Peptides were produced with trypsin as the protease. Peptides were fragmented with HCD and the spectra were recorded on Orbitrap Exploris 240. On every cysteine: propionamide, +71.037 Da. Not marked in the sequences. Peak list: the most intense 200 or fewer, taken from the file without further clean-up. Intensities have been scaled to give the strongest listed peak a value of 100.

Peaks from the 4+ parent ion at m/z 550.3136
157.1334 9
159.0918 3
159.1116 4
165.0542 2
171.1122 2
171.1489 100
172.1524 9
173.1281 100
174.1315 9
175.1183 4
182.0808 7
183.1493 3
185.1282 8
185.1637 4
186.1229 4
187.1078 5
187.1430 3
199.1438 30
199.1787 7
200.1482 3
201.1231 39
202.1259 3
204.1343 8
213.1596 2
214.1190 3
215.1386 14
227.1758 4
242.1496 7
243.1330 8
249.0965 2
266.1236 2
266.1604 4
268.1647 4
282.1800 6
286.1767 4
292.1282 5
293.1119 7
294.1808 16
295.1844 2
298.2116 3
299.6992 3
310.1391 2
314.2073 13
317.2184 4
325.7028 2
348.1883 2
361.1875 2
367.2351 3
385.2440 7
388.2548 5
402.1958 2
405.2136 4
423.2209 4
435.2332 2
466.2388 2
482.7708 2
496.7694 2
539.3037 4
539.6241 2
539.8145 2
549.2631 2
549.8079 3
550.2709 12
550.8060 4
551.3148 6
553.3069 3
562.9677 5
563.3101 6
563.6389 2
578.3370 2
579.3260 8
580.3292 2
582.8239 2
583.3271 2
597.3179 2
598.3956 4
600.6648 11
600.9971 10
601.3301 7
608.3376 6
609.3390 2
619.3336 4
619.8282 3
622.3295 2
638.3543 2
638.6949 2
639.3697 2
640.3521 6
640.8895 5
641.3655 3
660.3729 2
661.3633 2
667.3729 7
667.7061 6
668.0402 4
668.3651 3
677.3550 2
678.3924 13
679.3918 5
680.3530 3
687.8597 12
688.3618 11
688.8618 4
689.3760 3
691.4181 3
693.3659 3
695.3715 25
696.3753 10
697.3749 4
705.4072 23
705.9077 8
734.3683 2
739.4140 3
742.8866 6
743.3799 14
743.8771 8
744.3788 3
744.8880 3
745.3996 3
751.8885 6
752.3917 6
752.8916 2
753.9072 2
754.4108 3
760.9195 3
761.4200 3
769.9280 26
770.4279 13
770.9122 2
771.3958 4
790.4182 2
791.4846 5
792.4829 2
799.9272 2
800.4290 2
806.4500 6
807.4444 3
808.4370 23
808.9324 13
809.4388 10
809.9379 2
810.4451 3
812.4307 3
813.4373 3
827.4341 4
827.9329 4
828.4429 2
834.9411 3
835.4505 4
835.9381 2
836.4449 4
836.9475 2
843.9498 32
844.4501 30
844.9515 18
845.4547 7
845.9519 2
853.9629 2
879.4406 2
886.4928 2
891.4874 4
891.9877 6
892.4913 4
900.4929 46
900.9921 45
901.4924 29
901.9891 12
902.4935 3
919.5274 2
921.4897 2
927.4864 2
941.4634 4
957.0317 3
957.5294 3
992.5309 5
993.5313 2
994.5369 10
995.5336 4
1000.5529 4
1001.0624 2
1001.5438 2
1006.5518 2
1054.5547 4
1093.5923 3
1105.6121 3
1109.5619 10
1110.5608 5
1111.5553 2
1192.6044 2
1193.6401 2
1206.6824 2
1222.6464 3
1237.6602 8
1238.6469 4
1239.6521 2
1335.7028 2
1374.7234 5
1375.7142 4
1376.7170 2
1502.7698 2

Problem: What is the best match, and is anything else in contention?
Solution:
1. VVSILAIQHKDWLSGKEFK [near certain]

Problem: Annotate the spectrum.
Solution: [(157.1334, "internal-LA-CO"), (159.0918, "immonium W"), (159.1116, "internal-VS-CO"), (171.1489, "a2+"), (172.1524, "a2+ 13C"), (173.1281, "internal-SI-CO"), (174.1315, "internal-SI-CO 13C"), (185.1282, "internal-LA"), (186.1229, "internal-GK"), (187.1078, "internal-VS"), (199.1438, "b2+"), (199.1787, "internal-IL-CO"), (200.1482, "b2+ 13C"), (201.1231, "internal-SI"), (202.1259, "internal-SI 13C"), (227.1758, "internal-IL"), (242.1496, "internal-IQ"), (266.1236, "internal-QH"), (266.1604, "internal-HK"), (268.1647, "b3-H2O+"), (286.1767, "b3+"), (294.1808, "y2+"), (295.1844, "y2+ 13C"), (298.2116, "internal-ILA"), (314.2073, "internal-SIL"), (348.1883, "y6++"), (385.2440, "internal-SILA"), (402.1958, "internal-SGKE"), (405.2136, "y3-H2O+"), (423.2209, "y3+"), (562.9677, "y14+++"), (600.6648, "y15+++"), (600.9971, "y15+++ 13C"), (601.3301, "y15+++ 13C2"), (608.3376, "y5+"), (609.3390, "y5+ 13C"), (619.3336, "y10++"), (638.3543, "y16+++"), (667.3729, "y17+++"), (667.7061, "y17+++ 13C"), (668.0402, "y17+++ 13C2"), (677.3550, "y6-H2O+"), (687.8597, "y11++"), (688.3618, "y11++ 13C"), (688.8618, "y11++ 13C2"), (695.3715, "y6+"), (696.3753, "y6+ 13C"), (697.3749, "y6+ 13C2"), (742.8866, "y12-H2O++"), (743.3799, "y12-NH3++"), (743.8771, "y12-NH3++ 13C"), (744.3788, "y12-NH3++ 13C2"), (751.8885, "y12++"), (752.3917, "y12++ 13C"), (752.8916, "y12++ 13C2"), (799.9272, "y13-NH3++"), (800.4290, "y13-NH3++ 13C"), (808.4370, "y13++"), (808.9324, "y13++ 13C"), (809.4388, "y13++ 13C2"), (809.9379, "y13++ 13C3"), (834.9411, "y14-H2O++"), (835.4505, "y14-NH3++"), (843.9498, "y14++"), (844.4501, "y14++ 13C"), (844.9515, "y14++ 13C2"), (845.4547, "y14++ 13C3"), (891.4874, "y15-H2O++"), (891.9877, "y15-NH3++"), (892.4913, "y15-NH3++ 13C"), (900.4929, "y15++"), (900.9921, "y15++ 13C"), (901.4924, "y15++ 13C2"), (901.9891, "y15++ 13C3"), (957.0317, "y16++"), (957.5294, "y16++ 13C"), (994.5369, "y8+"), (995.5336, "y8+ 13C"), (1000.5529, "y17++"), (1001.0624, "y17++ 13C"), (1109.5619, "y9+"), (1110.5608, "y9+ 13C"), (1111.5553, "y9+ 13C2"), (1237.6602, "y10+"), (1374.7234, "y11+"), (1502.7698, "y12+")]

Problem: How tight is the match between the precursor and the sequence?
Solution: A theoretical m/z of 550.3138 puts the error at -0.3 ppm.

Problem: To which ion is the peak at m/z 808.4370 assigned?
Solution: That peak, m/z 808.4370, is y13++: the last 13 residues (IQHKDWLSGKEFK), charge 2+.